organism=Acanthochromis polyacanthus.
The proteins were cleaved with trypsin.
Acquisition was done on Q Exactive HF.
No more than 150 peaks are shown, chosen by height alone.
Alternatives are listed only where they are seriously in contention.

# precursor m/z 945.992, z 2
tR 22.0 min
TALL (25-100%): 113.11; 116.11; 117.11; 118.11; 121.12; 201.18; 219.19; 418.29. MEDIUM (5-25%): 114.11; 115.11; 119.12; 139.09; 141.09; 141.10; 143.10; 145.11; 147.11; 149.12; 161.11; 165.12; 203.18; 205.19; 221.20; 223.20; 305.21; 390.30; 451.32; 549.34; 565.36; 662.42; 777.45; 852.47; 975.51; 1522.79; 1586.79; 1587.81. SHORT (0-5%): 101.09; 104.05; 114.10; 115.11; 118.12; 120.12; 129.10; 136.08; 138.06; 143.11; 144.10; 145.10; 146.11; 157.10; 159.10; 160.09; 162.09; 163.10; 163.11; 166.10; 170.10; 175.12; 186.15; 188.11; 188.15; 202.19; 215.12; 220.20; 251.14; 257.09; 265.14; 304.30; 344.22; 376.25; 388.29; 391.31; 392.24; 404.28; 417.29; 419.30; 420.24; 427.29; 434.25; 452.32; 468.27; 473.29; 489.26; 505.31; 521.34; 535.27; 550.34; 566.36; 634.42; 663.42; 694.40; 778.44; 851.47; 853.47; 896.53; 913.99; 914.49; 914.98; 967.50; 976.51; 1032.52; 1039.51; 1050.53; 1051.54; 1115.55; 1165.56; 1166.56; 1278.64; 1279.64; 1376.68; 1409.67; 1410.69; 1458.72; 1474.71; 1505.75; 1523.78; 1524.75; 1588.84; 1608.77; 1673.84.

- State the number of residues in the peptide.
  The peptide is 11 residues long.

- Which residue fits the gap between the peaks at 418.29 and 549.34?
  The peaks are 131.05 apart, matching methionine (M) with residue mass 131.04.

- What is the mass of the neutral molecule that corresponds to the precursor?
  1889.969 Da, calculated as (m/z − 1.00728) × 2.

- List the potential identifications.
  (+304.21)-LMLDM(+15.99)DGTENK(+304.21) (confidence 99%)

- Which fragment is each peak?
  116.11 -> tag reporter | 113.11 -> tag reporter | 121.12 -> tag reporter | 418.29 -> b1 | 117.11 -> tag reporter | 118.11 -> tag reporter | 114.11 -> tag reporter | 549.34 -> b2 | 305.21 -> cleaved tag | 451.32 -> y1 | 115.11 -> tag reporter | 852.47 -> y5 | 777.45 -> b4 | 119.12 -> tag reporter | 662.42 -> b3 | 565.36 -> y2 | 390.30 -> a1 | 975.51 -> b6-CH4SO | 419.30 -> b1 13C | 1050.53 -> y7-CH4SO | 778.44 -> b4 13C | 1165.56 -> y8-CH4SO | 913.99 -> precursor-CH4SO++ | 853.47 -> y5 13C | 550.34 -> b2 13C | 914.49 -> precursor-CH4SO++ 13C | 1410.69 -> y10-CH4SO 13C | 1409.67 -> y10-CH4SO | 1278.64 -> y9-CH4SO | 452.32 -> y1 13C | 521.34 -> a2 | 694.40 -> y3 | 976.51 -> b6-CH4SO 13C | 1039.51 -> b6 | 120.12 -> tag reporter | 914.98 -> precursor-CH4SO++ 13C2 | 1279.64 -> y9-CH4SO 13C | 114.10 -> tag reporter | 1166.56 -> y8-CH4SO 13C | 967.50 -> y6 | 634.42 -> a3 | 663.42 -> b3 13C | 115.11 -> tag reporter | 1032.52 -> b7-CH4SO | 118.12 -> tag reporter | 566.36 -> y2 13C | 104.05 -> Imm-M